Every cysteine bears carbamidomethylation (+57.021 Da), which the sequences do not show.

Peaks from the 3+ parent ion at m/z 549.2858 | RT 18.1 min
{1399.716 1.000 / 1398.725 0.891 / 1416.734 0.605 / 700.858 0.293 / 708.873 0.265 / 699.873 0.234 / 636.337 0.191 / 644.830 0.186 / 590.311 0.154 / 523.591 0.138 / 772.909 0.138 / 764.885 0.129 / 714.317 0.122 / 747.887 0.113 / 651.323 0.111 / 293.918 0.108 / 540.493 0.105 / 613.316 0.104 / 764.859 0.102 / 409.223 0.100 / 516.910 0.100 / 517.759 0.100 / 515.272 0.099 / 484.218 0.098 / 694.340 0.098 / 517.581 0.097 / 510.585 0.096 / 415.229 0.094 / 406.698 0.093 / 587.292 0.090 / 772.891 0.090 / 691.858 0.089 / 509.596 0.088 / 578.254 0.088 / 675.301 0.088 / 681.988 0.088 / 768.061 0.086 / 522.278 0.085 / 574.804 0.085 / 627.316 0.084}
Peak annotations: -
Possible identities: no peptide assigned
Precursor neutral mass: 1644.836 Da

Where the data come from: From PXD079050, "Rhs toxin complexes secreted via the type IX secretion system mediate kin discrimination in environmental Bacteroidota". The sample was taken from Chryseobacterium nematophagum. The sample: material: culture supernatant (secreted proteins); genotype: wild type; time: overnight culture; extract: TCA precipitation. Peptides were produced with trypsin as the protease. The measurements were made on timsTOF HT.